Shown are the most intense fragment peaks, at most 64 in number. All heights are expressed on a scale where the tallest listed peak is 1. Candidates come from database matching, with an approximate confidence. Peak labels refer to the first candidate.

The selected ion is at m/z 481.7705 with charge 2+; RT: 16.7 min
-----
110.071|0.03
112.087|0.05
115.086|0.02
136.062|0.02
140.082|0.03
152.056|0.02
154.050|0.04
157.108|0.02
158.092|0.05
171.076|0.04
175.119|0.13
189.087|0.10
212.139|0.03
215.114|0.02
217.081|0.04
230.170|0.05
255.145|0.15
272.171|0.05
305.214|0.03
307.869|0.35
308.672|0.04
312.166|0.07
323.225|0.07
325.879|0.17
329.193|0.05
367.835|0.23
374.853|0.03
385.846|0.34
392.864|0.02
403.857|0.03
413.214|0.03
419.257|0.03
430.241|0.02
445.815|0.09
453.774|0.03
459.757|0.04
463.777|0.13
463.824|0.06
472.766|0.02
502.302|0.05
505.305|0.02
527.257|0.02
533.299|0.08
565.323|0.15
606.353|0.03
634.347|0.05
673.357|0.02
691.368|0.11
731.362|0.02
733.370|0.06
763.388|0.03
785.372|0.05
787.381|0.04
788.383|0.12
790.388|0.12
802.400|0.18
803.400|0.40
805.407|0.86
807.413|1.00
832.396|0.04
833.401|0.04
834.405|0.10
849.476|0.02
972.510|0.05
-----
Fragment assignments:
  112.087 Imm-R-NH3
  157.108 y1-H2O
  158.092 y1-NH3
  175.119 y1
  255.145 y2-NH3
  272.171 y2
  305.214 whole tag
  312.166 y3-NH3
  329.193 y3
  413.214 y4-NH3
  419.257 b2
  430.241 y4
  472.766 precursor-H2O++
  505.305 a3
  527.257 y5-NH3
  533.299 b3
  606.353 a4
  634.347 b4
  673.357 b5-H2O
  691.368 b5
ID: (+304.21)-GGNTGPR
Certainty: strong
Not ruled out: none close
PTMs: a TMTpro tag on the N-terminus; Formula: C33[13C]7H68N12[15N]2O13; Monoisotopic mass: 961.5266 Da; Cleavages seen: 5 of 6; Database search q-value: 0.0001; Neutral mass: 961.526 Da; Stretches of unproven order: G1-G2

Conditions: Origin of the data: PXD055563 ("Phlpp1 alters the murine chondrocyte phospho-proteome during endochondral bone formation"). The sample comes from Mus musculus. Experimental condition: material: chondrocytes; extract: phosphopeptide enriched (Fe-NTA); fraction: 05. The enzyme used for digestion was trypsin. Instrument: Orbitrap Fusion Lumos.